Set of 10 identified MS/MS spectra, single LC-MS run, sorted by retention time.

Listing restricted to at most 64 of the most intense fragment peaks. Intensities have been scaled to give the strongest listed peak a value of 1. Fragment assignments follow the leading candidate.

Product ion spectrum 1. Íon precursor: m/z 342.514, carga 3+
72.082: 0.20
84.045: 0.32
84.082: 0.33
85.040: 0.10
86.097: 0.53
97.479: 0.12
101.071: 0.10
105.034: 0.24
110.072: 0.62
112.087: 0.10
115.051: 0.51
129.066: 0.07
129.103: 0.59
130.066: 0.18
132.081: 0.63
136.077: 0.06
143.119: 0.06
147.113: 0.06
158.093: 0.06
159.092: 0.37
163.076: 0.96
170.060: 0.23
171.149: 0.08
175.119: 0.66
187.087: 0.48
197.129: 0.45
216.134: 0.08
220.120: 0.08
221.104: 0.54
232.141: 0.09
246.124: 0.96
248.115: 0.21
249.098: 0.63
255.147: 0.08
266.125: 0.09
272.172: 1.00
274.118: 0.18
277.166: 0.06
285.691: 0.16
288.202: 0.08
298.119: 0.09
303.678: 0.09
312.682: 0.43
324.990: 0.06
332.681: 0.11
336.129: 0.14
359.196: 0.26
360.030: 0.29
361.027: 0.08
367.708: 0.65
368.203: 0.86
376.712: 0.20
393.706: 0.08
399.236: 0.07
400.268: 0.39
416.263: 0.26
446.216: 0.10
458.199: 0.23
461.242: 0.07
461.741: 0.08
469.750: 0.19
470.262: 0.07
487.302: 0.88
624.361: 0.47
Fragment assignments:
y1 +R 175.119
y2 +P 272.172
y3 +K 400.268
y4 +S 487.302
y5 +H 624.361
y5++ 312.682
y6++ +Q 376.712
y7++ +W 469.750
b2 +SW 274.118
y1-NH3 158.093
y2-NH3 255.147
y5-H2O++ 303.678
y6-H2O++ 367.708
y6-NH3++ 368.203
y7-NH3++ 461.242
a2 246.124
internal-SK 216.134
internal-QH 266.125
imm. Q-NH3 84.045
imm. K-NH3 84.082
imm. Q 101.071
imm. H 110.072
imm. R-NH3 112.087
imm. W 159.092
y7-NH3++ 13C 461.741
Hits: {"SWQHSKPR": "firm"}

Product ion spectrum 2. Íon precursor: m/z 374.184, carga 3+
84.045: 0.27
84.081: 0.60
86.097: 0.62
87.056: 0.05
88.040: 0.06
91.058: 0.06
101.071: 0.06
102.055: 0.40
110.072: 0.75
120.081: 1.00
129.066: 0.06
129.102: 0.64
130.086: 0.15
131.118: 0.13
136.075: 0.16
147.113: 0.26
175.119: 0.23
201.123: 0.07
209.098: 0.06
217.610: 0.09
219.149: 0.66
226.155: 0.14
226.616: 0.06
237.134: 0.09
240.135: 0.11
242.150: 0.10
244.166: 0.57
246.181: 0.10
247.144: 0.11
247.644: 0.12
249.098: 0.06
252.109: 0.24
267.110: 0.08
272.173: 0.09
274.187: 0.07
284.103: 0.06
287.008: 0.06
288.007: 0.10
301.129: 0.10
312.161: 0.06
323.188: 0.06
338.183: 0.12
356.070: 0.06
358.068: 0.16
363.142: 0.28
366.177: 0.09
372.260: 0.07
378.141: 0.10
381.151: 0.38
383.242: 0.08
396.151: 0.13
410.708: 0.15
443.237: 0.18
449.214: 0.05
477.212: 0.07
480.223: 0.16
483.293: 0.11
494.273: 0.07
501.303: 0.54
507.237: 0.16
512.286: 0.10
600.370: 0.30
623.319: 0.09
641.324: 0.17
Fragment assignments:
y1 +K 147.113
y2 +V 246.181
y3 +H 383.242
y4 +E 512.286
y5 +E 641.324
b2 +HN 252.109
b3 +E 381.151
b4 +V 480.223
y1-H2O 129.102
y1-NH3 130.086
y4-H2O 494.273
y4-H2O++ 247.644
y5-H2O 623.319
y5-H2O++ 312.161
b3-H2O 363.142
internal-EHV 366.177
internal-EEH-H2O 378.141
internal-EEH 396.151
imm. E-H2O 84.045
imm. K-NH3 84.081
imm. N 87.056
imm. E 102.055
imm. H 110.072
Hits: {"HNEVEEHVK": "firm"}

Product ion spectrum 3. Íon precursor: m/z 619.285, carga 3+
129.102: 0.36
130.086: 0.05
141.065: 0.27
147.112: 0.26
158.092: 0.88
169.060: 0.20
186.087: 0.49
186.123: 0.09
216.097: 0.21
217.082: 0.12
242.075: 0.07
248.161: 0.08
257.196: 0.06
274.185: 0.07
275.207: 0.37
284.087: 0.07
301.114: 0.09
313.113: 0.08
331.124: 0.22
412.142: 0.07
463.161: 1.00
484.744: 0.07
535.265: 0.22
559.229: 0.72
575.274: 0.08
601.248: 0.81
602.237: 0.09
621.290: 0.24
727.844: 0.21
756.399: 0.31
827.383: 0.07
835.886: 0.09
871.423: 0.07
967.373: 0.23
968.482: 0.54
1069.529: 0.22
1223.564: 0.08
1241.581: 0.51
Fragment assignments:
y1 +K 147.112
y2 +K 275.207
y6 756.399
y7 +D 871.423
y8 +P 968.482
y8++ 484.744
y9 +T 1069.529
y9++ 535.265
y11 +GD 1241.581
y11++ 621.290
y13++ +NV 727.844
y15++ +DT 835.886
b2 +NA 186.087
b3 +D 301.114
y1-H2O 129.102
y1-NH3 130.086
y2-H2O 257.196
y11-H2O 1223.564
b2-NH3 169.060
b3-NH3 284.087
a2 158.092
internal-TN 216.097
internal-DT 217.082
internal-DTN-H2O 313.113
internal-DTN 331.124
Hits: {"NADTNVGDTPDHTQDKK": "firm"}

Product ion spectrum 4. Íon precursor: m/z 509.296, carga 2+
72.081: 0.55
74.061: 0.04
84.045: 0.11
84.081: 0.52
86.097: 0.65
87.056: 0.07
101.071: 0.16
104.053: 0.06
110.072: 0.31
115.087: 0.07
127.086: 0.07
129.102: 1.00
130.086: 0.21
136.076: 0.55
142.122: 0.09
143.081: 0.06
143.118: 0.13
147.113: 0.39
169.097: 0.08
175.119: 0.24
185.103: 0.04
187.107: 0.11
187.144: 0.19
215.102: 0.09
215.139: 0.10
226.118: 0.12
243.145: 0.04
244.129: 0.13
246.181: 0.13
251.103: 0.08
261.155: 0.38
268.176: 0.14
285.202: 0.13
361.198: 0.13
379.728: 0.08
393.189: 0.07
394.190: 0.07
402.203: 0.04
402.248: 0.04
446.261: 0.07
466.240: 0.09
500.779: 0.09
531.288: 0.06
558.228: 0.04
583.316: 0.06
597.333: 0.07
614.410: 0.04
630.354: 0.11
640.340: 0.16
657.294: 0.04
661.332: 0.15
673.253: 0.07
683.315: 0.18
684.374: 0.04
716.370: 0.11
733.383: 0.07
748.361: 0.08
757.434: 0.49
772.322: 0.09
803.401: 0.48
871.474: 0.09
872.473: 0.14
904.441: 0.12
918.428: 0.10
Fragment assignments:
y1 +K 147.113
y2 +N 261.155
y6 733.383
b2 +KR 285.202
b6 757.434
b7 +N 871.474
y1-H2O 129.102
y1-NH3 130.086
y2-H2O 243.145
y2-NH3 244.129
b2-NH3 268.176
precursor-NH3++ 500.779
imm. K-NH3 84.081
imm. L/I 86.097
imm. N 87.056
Hits: {"KRPFLDNK": "good"}
Apparently also in the isolation window: VDYGHAEVK, charge 2, m/z 509.25; its peaks: b2 215.102, y2 246.181, y4 446.261, y5 583.316, y6 640.340, b7 772.322, y7 803.401, y8 918.428

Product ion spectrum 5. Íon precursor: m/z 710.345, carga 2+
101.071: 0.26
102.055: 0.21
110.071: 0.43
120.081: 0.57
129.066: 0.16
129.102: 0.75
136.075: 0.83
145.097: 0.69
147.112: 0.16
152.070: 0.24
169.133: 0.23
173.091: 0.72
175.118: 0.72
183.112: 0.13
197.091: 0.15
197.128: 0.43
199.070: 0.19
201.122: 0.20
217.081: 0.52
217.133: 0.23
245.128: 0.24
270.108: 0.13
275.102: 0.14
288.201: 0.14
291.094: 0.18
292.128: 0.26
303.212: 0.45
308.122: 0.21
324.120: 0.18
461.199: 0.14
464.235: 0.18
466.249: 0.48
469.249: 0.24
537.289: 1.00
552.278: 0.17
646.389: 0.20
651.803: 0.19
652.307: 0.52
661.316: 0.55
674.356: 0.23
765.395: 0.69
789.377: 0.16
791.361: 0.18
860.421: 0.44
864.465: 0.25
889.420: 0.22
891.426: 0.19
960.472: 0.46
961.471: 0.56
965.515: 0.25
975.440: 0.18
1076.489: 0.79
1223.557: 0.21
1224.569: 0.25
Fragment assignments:
y1 +R 175.118
y6 674.356
y7 +D 789.377
y8 +A 860.421
y9 +D 975.440
y10 +T 1076.489
y11 +F 1223.557
b2 +VP 197.128
y12-H2O++ 651.803
y12-NH3++ 652.307
a2 169.133
internal-PFTD 461.199
imm. F 120.081
y11 13C 1224.569
Hits: {"VPFTDADGNTINR": "firm"}

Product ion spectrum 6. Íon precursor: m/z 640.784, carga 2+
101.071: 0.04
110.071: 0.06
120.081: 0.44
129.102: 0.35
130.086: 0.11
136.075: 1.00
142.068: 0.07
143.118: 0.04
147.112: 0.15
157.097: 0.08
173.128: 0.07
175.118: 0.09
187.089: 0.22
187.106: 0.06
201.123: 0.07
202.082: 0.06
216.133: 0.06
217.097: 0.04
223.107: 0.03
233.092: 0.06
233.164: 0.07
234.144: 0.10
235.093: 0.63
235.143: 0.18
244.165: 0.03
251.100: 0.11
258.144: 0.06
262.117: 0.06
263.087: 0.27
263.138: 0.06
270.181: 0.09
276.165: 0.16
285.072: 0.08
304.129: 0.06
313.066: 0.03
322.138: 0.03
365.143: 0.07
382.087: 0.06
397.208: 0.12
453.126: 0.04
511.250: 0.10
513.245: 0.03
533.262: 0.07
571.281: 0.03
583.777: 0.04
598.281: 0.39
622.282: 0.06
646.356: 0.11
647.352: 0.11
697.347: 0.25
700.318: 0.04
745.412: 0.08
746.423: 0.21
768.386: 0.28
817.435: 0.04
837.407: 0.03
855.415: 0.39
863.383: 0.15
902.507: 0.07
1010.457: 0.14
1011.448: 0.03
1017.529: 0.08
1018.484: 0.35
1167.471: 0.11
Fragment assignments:
y1 +K 147.112
y2 +S 234.144
y3 +Y 397.208
y4 +N 511.250
y5 +S 598.281
y6 +V 697.347
y7 +A 768.386
y8 +S 855.415
y9 +Y 1018.484
y10 +C(mmts) 1167.471
b2 +LC(mmts) 263.087
y1-H2O 129.102
y1-NH3 130.086
y2-H2O 216.133
y8-H2O 837.407
a2 235.093
internal-VS 187.106
internal-SN 202.082
internal-YS-CO 223.107
internal-YS-H2O 233.092
internal-YS 251.100
internal-SAV 258.144
internal-C(mmts)Y-CO 285.072
internal-YSA-H2O 304.129
internal-C(mmts)Y 313.066
internal-YSA 322.138
internal-SNY 365.143
imm. Y 136.075
Hits: {"LC(mmts)YSAVSNYSK": "firm"}

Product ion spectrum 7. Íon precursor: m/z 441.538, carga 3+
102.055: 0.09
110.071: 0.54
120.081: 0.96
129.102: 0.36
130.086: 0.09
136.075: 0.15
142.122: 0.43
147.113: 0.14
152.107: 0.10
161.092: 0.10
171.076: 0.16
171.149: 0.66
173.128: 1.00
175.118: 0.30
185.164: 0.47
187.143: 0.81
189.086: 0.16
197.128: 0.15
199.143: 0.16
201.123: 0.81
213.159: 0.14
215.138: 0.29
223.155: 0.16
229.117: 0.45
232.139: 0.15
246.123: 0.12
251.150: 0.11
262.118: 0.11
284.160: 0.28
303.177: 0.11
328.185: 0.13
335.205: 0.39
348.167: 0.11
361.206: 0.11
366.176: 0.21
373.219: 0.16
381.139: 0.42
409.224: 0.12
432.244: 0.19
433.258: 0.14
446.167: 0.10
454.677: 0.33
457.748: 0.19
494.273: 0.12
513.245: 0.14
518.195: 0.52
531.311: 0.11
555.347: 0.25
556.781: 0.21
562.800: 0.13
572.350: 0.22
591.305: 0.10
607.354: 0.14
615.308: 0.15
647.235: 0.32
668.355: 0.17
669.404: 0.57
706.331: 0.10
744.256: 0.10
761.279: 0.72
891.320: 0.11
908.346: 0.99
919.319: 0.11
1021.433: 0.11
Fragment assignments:
y1 +R 175.118
y2 +G 232.139
y3 +C(mmts) 381.139
y4 +H 518.195
y5 +E 647.235
y6 +N 761.279
y7 +F 908.346
y7++ 454.677
y8 +I 1021.433
b2 +IT 215.138
y6-NH3 744.256
y7-NH3 891.320
y7-NH3++ 446.167
b2-H2O 197.128
b3-H2O 284.160
a2 187.143
internal-TS-CO 161.092
internal-TS-H2O 171.076
internal-SI-CO 173.128
internal-TS 189.086
internal-SI 201.123
internal-FN 262.118
imm. E 102.055
imm. H 110.071
imm. F 120.081
Hits: {"ITSIFNEHC(mmts)GR": "firm"}

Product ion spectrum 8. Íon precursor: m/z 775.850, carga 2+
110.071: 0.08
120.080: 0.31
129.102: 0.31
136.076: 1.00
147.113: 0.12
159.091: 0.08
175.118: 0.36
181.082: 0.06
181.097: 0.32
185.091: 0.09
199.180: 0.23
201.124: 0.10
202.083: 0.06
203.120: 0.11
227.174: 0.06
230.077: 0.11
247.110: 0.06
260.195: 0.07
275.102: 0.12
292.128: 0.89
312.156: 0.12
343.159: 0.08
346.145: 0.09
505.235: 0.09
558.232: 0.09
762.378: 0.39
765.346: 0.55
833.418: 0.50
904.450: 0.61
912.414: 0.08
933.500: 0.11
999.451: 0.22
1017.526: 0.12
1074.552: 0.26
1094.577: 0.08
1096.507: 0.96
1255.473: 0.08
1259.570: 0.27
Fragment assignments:
y1 +R 175.118
y6 765.346
y7 +F 912.414
y8 +S 999.451
y9 +P 1096.507
y10 +Y 1259.570
b2 +YQ 292.128
b2-NH3 275.102
internal-PS 185.091
imm. F 120.080
imm. Y 136.076
Hits: {"YQYPSFPQYSDR": "firm"}

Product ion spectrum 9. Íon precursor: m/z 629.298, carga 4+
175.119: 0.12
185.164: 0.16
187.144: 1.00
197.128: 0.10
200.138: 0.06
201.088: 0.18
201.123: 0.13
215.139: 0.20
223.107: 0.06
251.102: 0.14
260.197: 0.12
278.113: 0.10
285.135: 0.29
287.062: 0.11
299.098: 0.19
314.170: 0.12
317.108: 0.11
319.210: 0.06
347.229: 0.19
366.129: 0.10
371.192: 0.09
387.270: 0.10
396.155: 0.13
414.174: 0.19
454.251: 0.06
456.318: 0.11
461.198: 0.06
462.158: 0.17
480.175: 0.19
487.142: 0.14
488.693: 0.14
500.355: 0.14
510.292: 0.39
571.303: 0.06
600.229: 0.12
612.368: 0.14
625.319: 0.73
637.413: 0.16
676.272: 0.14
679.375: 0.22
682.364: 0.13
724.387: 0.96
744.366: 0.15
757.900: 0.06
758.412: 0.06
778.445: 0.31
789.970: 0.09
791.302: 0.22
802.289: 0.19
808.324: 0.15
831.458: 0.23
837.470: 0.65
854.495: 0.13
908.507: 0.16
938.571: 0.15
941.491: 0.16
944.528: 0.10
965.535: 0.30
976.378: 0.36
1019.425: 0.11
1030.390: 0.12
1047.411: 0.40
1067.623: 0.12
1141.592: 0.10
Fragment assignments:
y1 +R 175.119
y4 +AHA 454.251
y6 +DL 682.364
y10 1141.592
y10++ 571.303
y13++ +M(ox)LL 757.900
b2 +HC(mmts) 287.062
b4 +AE 487.142
b5 +I 600.229
b7 +SD 802.289
Hits: {"HC(mmts)AEISDPTM(ox)LLTTEKDLAHAR": "good"}

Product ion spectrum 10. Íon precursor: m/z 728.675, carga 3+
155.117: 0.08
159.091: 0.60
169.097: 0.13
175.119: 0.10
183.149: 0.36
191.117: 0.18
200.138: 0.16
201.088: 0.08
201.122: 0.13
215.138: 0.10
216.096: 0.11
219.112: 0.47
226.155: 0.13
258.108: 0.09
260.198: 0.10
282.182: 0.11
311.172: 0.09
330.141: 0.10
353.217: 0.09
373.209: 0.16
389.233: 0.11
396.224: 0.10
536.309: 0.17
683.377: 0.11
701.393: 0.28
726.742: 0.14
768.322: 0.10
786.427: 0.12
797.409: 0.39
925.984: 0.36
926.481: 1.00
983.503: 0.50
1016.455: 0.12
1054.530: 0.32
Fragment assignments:
y2 +LK 260.198
y4 +FE 536.309
y5 +F 683.377
y6 +N 797.409
y7 +W 983.503
y8 +A 1054.530
b7 768.322
internal-GEA 258.108
imm. W 159.091
Hits: {"FGEAYEAFSQAWNFFELK": "good"}

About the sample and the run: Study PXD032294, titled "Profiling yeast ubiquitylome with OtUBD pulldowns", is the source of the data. Material from Saccharomyces cerevisiae was analysed. Protease for the digest: trypsin. The data come from Q Exactive.